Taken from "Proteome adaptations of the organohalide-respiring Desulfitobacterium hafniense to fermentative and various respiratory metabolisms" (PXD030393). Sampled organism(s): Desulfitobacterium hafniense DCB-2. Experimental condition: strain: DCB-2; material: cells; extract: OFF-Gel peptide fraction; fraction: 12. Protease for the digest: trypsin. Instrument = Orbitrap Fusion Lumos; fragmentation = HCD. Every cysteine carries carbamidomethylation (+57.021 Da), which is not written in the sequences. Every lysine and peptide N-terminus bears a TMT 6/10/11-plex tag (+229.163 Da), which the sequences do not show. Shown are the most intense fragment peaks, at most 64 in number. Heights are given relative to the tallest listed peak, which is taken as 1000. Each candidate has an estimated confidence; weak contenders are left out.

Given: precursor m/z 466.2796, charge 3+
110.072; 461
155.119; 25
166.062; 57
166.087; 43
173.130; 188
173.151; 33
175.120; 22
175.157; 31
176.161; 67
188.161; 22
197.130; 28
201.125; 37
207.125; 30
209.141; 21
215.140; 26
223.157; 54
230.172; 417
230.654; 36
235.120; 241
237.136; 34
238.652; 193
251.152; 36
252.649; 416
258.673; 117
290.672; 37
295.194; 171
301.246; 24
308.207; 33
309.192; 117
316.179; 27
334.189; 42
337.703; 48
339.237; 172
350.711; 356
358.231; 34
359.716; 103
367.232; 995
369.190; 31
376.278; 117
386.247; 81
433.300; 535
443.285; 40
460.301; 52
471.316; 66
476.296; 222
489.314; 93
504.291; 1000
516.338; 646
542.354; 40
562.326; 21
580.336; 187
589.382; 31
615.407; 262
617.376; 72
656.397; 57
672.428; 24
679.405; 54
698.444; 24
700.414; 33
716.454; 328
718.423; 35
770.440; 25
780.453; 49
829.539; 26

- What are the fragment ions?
  y1 376.278; y2 433.300; y3 580.336; y3^2+ 290.672; y4 679.405; y5 780.453; b1 367.232; b2 504.291; b2^2+ 252.649; b3 617.376; b3^2+ 309.192; b4 718.423; b4^2+ 359.716; y3-CH4SO 516.338; y3-H2O 562.326; y3-CH4SO^2+ 258.673; y4-CH4SO 615.407; y5-CH4SO 716.454; y6-CH4SO 829.539; b4-H2O 700.414; b4-H2O^2+ 350.711; a1 339.237; a2 476.296; a3 589.382; internal TV-CO 173.130; internal IT-H2O 197.130; internal TV 201.125; internal IT 215.140; internal HI-CO 223.157; internal HI 251.152; imm. H 110.072; cleaved tag 230.172

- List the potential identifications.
  1) HHITVM[+15.9949]GK	99%

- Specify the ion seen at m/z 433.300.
  The m/z 433.300 peak is y2, meaning the last 2 residues (GK), charge 1+.

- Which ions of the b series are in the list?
  b1, b2, b3 and b4.

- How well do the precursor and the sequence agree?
  Expected m/z 466.2760; deviation +7.7 ppm.